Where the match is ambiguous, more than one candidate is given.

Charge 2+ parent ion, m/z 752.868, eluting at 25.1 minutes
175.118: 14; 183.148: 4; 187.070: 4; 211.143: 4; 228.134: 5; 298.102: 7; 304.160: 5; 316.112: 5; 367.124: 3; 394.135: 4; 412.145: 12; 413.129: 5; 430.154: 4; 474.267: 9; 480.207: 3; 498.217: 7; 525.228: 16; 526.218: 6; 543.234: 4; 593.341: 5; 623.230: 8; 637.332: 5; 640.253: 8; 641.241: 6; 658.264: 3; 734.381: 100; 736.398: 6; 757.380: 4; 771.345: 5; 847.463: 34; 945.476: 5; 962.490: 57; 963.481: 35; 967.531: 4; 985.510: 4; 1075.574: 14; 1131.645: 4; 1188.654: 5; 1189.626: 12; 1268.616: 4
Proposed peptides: {"EGENLDLPYGLER": "99%"}
PTMs: none; Monoisotopic mass: 1503.7205 Da; Share of listed intensity explained: 77%; Cleavages seen: 10 of 12; Species: Homo sapiens; Order not fixed by the main ion series: E1-G2, G10-L11
Marked peaks: {"175.12": "y1", "304.16": "y2", "474.27": "y4", "637.33": "y5", "734.38": "y6", "847.46": "y7", "962.49": "y8", "1075.57": "y9", "1189.63": "y10", "187.07": "b2", "316.11": "b3", "430.15": "b4", "543.23": "b5", "658.26": "b6", "771.35": "b7", "298.10": "b3-H2O", "412.15": "b4-H2O", "413.13": "b4-NH3", "525.23": "b5-H2O", "526.22": "b5-NH3", "640.25": "b6-H2O", "641.24": "b6-NH3", "183.15": "int LP-CO", "211.14": "int LP", "228.13": "int NL"}

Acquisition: In terms of species, the sample is from Homo sapiens. Conditions of this sample: run type: fraction series; strain: Jurkat; material: cell lysate; extract: ubiquitinated peptides (COFRADIC enrichment); method: Q Exactive. Ion dissociation was performed by HCD.